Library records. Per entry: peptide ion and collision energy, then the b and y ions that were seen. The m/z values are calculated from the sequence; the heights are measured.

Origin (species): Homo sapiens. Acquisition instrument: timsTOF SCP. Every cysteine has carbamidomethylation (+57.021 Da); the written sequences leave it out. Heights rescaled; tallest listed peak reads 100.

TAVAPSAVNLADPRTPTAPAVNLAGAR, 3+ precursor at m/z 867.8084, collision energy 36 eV
272.160 28 b3
343.198 79 b4
434.754 30 y9^2+
440.250 17 b5
527.282 42 b6
569.322 23 y12^2+
598.320 25 b7
601.342 19 y6
697.388 20 b8
697.897 26 y14^2+
732.894 29 b15^2+
746.423 100 y15^2+
811.431 20 b9
839.455 26 y17^2+
867.463 25 b18^2+
868.500 35 y9
895.997 16 y18^2+
924.515 9 b10
953.019 29 y19^2+
995.552 14 b11
1002.553 27 y20^2+
1038.071 27 y21^2+
1040.585 8 y11
1110.579 7 b12
1130.114 39 y23^2+
1137.637 6 y12
1165.632 20 y24^2+

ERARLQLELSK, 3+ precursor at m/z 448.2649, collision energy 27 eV
234.145 29 y2
286.151 37 b2
347.229 41 y3
359.211 42 y6^2+
377.720 38 b6^2+
434.262 69 b7^2+
476.271 36 y4
498.783 100 b8^2+
513.289 41 b4
555.325 97 b9^2+
589.356 45 y5
598.841 53 b10^2+
626.373 5 b5
717.414 24 y6
830.498 5 y7

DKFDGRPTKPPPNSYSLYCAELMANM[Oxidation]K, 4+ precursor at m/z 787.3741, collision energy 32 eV
244.129 71 b2
294.148 82 y2
408.191 80 y3
426.701 93 y7^2+
462.220 100 y8^2+
479.228 45 y4
506.225 51 b4
523.275 48 b9^2+
542.235 72 y9^2+
610.269 54 y5
623.767 61 y10^2+
723.353 37 y6
852.395 67 y7
894.439 68 b16^2+
923.432 64 y8
950.981 64 b17^2+
1032.513 74 b18^2+
1045.542 20 b9
1051.473 36 y18^2+
1083.463 38 y9
1112.528 61 b19^2+
1212.568 51 b21^2+

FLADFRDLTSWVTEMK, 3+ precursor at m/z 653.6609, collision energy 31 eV
261.160 50 b2
332.197 27 b3
508.244 36 y4
756.879 36 y12^2+
849.911 100 y14^2+
906.453 39 y15^2+
981.471 39 y8

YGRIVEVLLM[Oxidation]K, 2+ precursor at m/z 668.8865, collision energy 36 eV
294.148 84 y2
407.232 66 y3
520.316 58 y4
589.346 19 b5
718.388 73 b6
748.427 100 y6
817.457 58 b7
930.541 64 b8
1043.625 62 b9

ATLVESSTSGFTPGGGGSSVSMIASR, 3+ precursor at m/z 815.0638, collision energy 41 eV
262.151 11 y2
286.176 15 b3
333.188 24 y3
385.245 19 b4
446.272 32 y4
514.287 11 b5
526.264 12 y11^2+
554.774 15 y12^2+
577.313 17 y5
583.285 9 y13^2+
601.319 11 b6
631.812 100 y14^2+
664.345 40 y6
682.335 23 y15^2+
688.351 22 b7
755.870 9 y16^2+
763.413 11 y7
789.399 5 b8
850.445 14 y8
876.431 6 b9
878.420 6 y19^2+
933.452 13 b10
937.477 5 y9
965.452 12 y21^2+
994.499 7 y10
1051.520 6 y11
1080.521 8 b11
1108.542 8 y12
1165.563 14 y13
1181.568 1 b12
1262.616 6 y14
1392.664 1 b15

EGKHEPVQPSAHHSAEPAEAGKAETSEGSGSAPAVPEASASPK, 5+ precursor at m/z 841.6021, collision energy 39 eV
393.703 83 y8^2+
527.282 75 y11^2+
560.304 58 y6
581.268 75 b5
761.363 88 b14^2+
786.399 78 y8
796.882 58 b15^2+
814.892 59 y18^2+
861.403 100 b16^2+
885.468 30 y9
956.505 71 y10
1029.503 38 y22^2+
1045.488 67 b20^2+
1053.557 67 y11
1073.999 83 b21^2+
1238.086 17 b24^2+

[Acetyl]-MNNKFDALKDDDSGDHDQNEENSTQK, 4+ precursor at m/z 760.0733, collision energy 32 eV
475.215 70 y8^2+
488.731 61 b8^2+
577.294 30 y5
610.292 37 b10^2+
665.287 53 y11^2+
667.806 39 b11^2+
706.337 34 y6
751.311 100 y13^2+
792.334 37 b6
794.827 42 y14^2+
835.379 23 y7
909.854 53 y16^2+
923.389 87 b16^2+
949.422 45 y8
967.368 76 y17^2+
976.456 33 b8
1031.415 47 y18^2+

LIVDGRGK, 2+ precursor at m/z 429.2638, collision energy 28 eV
417.257 31 y4
532.284 49 y5
631.352 100 y6
654.393 12 b6
744.436 24 y7

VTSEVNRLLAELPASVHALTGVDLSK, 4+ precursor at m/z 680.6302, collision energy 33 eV
347.229 28 y3
450.251 65 b8^2+
506.793 63 b9^2+
520.790 31 y10^2+
613.841 77 y12^2+
618.346 57 y6
697.886 100 y14^2+
719.393 47 y7
754.428 32 y15^2+
786.410 36 b7
818.949 53 y16^2+
832.477 26 y8
840.470 71 b16^2+
854.467 49 y17^2+
903.515 28 y9
1040.573 33 y10

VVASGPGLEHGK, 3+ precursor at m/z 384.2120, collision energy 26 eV
270.181 30 b3
320.674 33 y6^2+
341.193 28 y3
357.213 39 b4
369.201 71 y7^2+
397.711 54 y8^2+
414.235 29 b5
441.227 22 y9^2+
470.236 36 y4
526.280 3 y11^2+
583.320 25 y5
640.341 100 y6
737.394 72 y7
794.416 32 y8
881.448 26 y9
952.485 3 y10

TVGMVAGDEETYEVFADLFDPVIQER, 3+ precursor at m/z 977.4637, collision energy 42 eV
432.220 51 y3
502.264 100 y8^2+
545.304 87 y4
559.291 76 b6
644.373 75 y5
741.425 90 y6
856.452 45 y7
1003.521 52 y8
1090.472 80 b11
1231.632 83 y10

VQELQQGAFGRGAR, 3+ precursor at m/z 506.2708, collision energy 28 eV
228.134 20 b2
258.654 36 y5^2+
303.178 15 y3
357.177 12 b3
396.217 29 y8^2+
460.246 33 y9^2+
470.261 20 b4
524.276 36 y10^2+
580.818 25 y11^2+
636.328 26 b12^2+
645.339 100 y12^2+
709.368 42 y13^2+
919.486 25 y9